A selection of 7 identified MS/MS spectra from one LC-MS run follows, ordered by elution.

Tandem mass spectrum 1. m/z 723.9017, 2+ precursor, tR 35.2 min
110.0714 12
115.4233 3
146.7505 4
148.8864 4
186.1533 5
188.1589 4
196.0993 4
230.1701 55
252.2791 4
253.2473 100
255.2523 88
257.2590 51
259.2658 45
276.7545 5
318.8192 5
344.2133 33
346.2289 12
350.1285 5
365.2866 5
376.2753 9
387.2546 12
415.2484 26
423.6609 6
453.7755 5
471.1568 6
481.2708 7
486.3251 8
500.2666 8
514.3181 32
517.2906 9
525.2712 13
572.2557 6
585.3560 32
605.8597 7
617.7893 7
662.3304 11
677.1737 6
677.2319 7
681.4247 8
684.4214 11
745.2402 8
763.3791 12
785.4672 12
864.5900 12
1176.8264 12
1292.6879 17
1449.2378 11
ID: [+229.1629]-NAVAVTHC[+45.9877]K[+229.1629]
Reliability: 0.90
Protein: 40S ribosomal protein S16 (KIW84_070199, A0A9D4VFD8)
Ions assigned: immonium H at 110.0714 | whole tag at 230.1701 | b1 at 344.2133 | y1 at 376.2753 | a2 at 387.2546 | b2 at 415.2484 | a3 at 486.3251 | b3 at 514.3181 | y2 at 525.2712 | b4 at 585.3560 | y3 at 662.3304 | b5 at 684.4214 | y4 at 763.3791 | b6 at 785.4672

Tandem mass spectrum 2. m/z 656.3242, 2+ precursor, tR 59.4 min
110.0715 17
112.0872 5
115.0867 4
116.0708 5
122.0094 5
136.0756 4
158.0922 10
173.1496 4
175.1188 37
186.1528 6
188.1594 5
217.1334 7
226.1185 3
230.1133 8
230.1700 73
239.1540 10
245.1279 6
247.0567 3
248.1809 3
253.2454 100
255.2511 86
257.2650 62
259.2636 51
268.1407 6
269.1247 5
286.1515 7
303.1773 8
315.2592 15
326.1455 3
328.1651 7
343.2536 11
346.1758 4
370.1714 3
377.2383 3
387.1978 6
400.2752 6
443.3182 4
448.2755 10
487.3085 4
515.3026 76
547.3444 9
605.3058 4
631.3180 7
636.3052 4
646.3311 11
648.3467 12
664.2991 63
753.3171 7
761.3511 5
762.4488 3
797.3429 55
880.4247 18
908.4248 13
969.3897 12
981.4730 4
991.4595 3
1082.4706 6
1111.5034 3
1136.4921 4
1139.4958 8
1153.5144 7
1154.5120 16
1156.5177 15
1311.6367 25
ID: [+229.1629]-LGDC[+45.9877]PFTQR
Reliability: 0.90
Protein: Glutathione S-transferase dhar3 (KIW84_053562, A0A9D4WTA4)
Ions assigned: immonium R-NH3 at 112.0872 | y1-NH3 at 158.0922 | y1 at 175.1188 | whole tag at 230.1700 | y2-NH3 at 286.1515 | y2 at 303.1773 | a1 at 315.2592 | PFT-H2O internal at 328.1651 | b1 at 343.2536 | PFT internal at 346.1758 | y3-NH3 at 387.1978 | b2 at 400.2752 | a3 at 487.3085 | b3 at 515.3026 | y5-NH3 at 631.3180 | a4 at 636.3052 | y5 at 648.3467 | b4 at 664.2991 | b5 at 761.3511 | y6 at 797.3429 | a6 at 880.4247 | b6 at 908.4248 | y8 at 969.3897 | b7-H2O at 991.4595 | parent at 1311.6367

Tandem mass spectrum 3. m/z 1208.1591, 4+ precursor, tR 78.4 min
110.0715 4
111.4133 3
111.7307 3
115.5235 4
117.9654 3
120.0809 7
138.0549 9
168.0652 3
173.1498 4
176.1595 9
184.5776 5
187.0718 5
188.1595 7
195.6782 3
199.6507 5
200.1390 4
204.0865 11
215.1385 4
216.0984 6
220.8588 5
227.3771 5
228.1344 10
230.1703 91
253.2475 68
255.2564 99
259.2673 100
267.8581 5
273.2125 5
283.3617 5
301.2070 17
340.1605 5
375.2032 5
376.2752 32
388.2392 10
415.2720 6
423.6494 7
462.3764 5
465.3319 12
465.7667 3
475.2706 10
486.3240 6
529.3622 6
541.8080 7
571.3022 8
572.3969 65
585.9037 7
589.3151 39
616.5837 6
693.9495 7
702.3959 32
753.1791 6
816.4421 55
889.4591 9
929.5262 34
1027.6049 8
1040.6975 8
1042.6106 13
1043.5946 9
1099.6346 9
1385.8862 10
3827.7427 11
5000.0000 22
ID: [TMT6plex]-ASSNLNLLGFGINAENNQRNFLAGEEDNVISQIQK[TMT6plex]PVK[TMT6plex]
Reliability: 0.90
Precursor error: -0.2 ppm; Share of listed intensity explained: 49%; Stretches of unproven order: F10-I30, S31-Q32, P36-V37
Ions assigned: immonium F at 120.0809 | whole tag at 230.1703 | a1 at 273.2125 | b1 at 301.2070 | NFL internal at 375.2032 | y1 at 376.2752 | b2 at 388.2392 | y4 2+ at 465.3319 | b3 at 475.2706 | y5 2+ at 529.3622 | b4-H2O at 571.3022 | y3 at 572.3969 | y6 2+ at 585.9037 | b4 at 589.3151 | b5 at 702.3959 | b6 at 816.4421 | b7 at 929.5262 | y5-NH3 at 1040.6975 | b8 at 1042.6106 | b9 at 1099.6346 | y8 at 1385.8862

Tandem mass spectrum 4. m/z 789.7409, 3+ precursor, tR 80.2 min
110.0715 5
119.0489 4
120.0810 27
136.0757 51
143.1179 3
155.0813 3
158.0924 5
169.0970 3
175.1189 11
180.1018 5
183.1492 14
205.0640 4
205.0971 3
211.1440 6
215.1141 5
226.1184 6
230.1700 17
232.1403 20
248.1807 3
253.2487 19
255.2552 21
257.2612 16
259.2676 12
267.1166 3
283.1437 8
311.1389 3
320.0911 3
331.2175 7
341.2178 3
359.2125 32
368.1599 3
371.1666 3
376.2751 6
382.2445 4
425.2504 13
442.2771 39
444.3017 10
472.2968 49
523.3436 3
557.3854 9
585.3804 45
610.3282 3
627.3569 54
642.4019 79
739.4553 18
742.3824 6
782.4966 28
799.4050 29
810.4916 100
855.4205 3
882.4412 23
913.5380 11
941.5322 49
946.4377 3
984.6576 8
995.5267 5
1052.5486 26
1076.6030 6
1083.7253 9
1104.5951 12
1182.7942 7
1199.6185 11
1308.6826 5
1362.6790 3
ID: [TMT6plex]-ELIGPAMYFGLM[Oxidation]GDGQPIGR
Reliability: 0.99
Precursor error: +1.8 ppm; Share of listed intensity explained: 86%; Stretches of unproven order: F9-G10, G15-Q16, P17-I18
Ions assigned: immonium F at 120.0810 | immonium Y at 136.0757 | GP internal at 155.0813 | y1-NH3 at 158.0924 | PA internal at 169.0970 | y1 at 175.1189 | PI-CO internal at 183.1492 | M[Oxidation]G internal at 205.0640 | FG internal at 205.0971 | PI internal at 211.1440 | y2-NH3 at 215.1141 | QP internal at 226.1184 | whole tag at 230.1700 | y2 at 232.1403 | YF-CO internal at 283.1437 | YF internal at 311.1389 | M[Oxidation]GD internal at 320.0911 | a1 at 331.2175 | b1 at 359.2125 | YFG internal at 368.1599 | y4-NH3 at 425.2504 | y4 at 442.2771 | a2 at 444.3017 | b2 at 472.2968 | a3 at 557.3854 | b3 at 585.3804 | y6-NH3 at 610.3282 | y6 at 627.3569 | b4 at 642.4019 | b5 at 739.4553 | y7 at 742.3824 | a6 at 782.4966 | y8 at 799.4050 | b6 at 810.4916 | y9-CH4SO at 882.4412 | a7 at 913.5380 | b7 at 941.5322 | y9 at 946.4377 | y10-CH4SO at 995.5267 | y11-CH4SO at 1052.5486 | a8 at 1076.6030 | b8 at 1104.5951 | y12-CH4SO at 1199.6185 | b10 at 1308.6826 | y13-CH4SO at 1362.6790

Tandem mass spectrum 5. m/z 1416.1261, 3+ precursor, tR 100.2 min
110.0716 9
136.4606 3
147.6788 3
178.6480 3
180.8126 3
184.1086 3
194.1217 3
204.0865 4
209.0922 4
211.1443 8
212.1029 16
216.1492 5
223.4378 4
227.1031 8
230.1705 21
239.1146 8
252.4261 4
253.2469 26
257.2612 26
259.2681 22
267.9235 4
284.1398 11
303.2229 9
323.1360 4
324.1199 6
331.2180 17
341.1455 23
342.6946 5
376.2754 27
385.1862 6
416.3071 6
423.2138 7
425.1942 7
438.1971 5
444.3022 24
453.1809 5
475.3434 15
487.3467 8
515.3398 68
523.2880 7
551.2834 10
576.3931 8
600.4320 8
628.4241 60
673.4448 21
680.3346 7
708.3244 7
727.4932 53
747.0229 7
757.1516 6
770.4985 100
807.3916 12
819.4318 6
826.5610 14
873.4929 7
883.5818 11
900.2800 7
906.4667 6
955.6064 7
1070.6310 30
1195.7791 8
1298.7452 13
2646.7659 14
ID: [TMT6plex]-TLAIVVEDIDAPEPNEPLVPWTHWVVVNIPPTVK[TMT6plex]
Reliability: 0.90
Precursor error: +1.6 ppm; Share of listed intensity explained: 77%; Protein: Uncharacterized protein (KIW84_076665, A0A9D5A3S9); Stretches of unproven order: I9-D10, A11-N28
Ions assigned: immonium H at 110.0716 | PN-CO internal at 184.1086 | PE-H2O internal at 209.0922 | PL internal at 211.1443 | PN internal at 212.1029 | PE internal at 227.1031 | whole tag at 230.1705 | TH internal at 239.1146 | PW internal at 284.1398 | a1 at 303.2229 | EPN-H2O internal at 323.1360 | b1 at 331.2180 | EPN internal at 341.1455 | y1 at 376.2754 | PWT internal at 385.1862 | a2 at 416.3071 | HWV internal at 423.2138 | WTH internal at 425.1942 | PEPN internal at 438.1971 | b2 at 444.3022 | y2 at 475.3434 | a3 at 487.3467 | b3 at 515.3398 | PNEPL internal at 551.2834 | y3 at 576.3931 | a4 at 600.4320 | b4 at 628.4241 | y4 at 673.4448 | PWTHW internal at 708.3244 | b5 at 727.4932 | y5 at 770.4985 | PWTHWV internal at 807.3916 | b6 at 826.5610 | y6 at 883.5818 | b7 at 955.6064 | b8 at 1070.6310 | b10 at 1298.7452

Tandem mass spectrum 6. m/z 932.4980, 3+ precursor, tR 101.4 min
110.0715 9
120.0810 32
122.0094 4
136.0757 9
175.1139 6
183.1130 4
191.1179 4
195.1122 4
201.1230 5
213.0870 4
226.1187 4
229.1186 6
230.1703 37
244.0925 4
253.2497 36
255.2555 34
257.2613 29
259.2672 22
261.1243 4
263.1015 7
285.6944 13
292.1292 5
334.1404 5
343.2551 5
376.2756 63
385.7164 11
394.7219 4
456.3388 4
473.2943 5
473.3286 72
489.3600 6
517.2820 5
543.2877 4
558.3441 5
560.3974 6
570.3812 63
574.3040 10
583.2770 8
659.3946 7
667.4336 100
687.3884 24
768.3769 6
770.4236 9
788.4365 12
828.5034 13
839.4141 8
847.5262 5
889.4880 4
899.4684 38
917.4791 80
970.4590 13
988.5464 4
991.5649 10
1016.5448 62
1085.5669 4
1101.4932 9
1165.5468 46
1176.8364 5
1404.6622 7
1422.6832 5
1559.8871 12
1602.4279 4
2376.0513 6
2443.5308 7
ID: [+229.1629]-TGEGITEVC[+45.9877]LSGFIAFDIPPPK[+229.1629]
Reliability: 0.90
Protein: Aspartic proteinase (KIW84_030721, A0A9D4XQI1)
Ions assigned: immonium F at 120.0810 | LS-H2O internal at 183.1130 | PP internal at 195.1122 | LS internal at 201.1230 | EV internal at 229.1186 | whole tag at 230.1703 | GEG internal at 244.0925 | FD internal at 263.1015 | y3 2+ at 285.6944 | SGF internal at 292.1292 | AFD internal at 334.1404 | y1 at 376.2756 | y2 at 473.3286 | b3 at 517.2820 | y3 at 570.3812 | b4 at 574.3040 | a5 at 659.3946 | y4 at 667.4336 | b5 at 687.3884 | b6-H2O at 770.4236 | b6 at 788.4365 | a7 at 889.4880 | b7-H2O at 899.4684 | b7 at 917.4791 | a8 at 988.5464 | b8 at 1016.5448 | b9 at 1165.5468 | b12-H2O at 1404.6622 | b12 at 1422.6832

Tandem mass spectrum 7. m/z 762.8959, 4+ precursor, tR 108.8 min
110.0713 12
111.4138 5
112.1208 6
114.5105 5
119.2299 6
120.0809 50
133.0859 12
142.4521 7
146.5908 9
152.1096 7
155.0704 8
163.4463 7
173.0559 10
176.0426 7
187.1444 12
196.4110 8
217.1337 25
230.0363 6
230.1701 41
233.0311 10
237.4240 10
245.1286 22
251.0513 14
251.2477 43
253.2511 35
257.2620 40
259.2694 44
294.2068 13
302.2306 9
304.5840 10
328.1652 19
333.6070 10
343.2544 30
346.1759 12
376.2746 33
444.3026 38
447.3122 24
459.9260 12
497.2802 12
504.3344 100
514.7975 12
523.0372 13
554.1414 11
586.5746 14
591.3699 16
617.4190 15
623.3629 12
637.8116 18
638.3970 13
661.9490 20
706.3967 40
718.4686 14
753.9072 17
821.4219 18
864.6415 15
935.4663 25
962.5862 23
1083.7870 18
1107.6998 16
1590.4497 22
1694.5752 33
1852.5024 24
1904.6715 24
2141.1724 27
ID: [+229.1629]-LTFDDNDGDQLTC[+45.9877]IIFPFTIGAK[+229.1629]
Reliability: 0.90
Protein: MD-2-related lipid-recognition domain-containing protein (KIW84_020799, A0A9D4Y7C8)
Ions assigned: immonium F at 120.0809 | whole tag at 230.1701 | PFT-H2O internal at 328.1652 | b1 at 343.2544 | PFT internal at 346.1759 | y1 at 376.2746 | b2 at 444.3026 | y2 at 447.3122 | y3 at 504.3344 | b3 at 591.3699 | y4 at 617.4190 | b4 at 706.3967 | y5 at 718.4686 | b5 at 821.4219 | b6 at 935.4663 | y7 at 962.5862

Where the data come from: Sample species: Lathyrus oleraceus subsp. oleraceus. Yellow pea seeds were treated with radio frequency processing and the protein isolate was analysed by TMT-labelled global proteomics. Runs are fractions of two TMT plexes; the mixed conditions are labelled within each run. Sample details: material: seed protein isolate. The enzyme used for digestion was trypsin. Measurements were performed with Q Exactive as the instrument.